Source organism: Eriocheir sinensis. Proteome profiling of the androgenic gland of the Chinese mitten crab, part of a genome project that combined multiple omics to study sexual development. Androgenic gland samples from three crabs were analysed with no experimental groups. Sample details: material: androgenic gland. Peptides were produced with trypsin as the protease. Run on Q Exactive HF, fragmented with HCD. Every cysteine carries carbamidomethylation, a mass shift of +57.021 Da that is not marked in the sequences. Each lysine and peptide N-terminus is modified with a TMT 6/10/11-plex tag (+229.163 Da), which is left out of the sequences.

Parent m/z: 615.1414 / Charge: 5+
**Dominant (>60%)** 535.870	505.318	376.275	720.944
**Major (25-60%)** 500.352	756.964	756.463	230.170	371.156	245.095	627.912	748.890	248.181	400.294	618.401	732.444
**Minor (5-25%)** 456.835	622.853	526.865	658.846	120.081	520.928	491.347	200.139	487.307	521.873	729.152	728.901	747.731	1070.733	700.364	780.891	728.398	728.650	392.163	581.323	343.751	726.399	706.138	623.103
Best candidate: no confident match
Observed mass: 3070.671 Da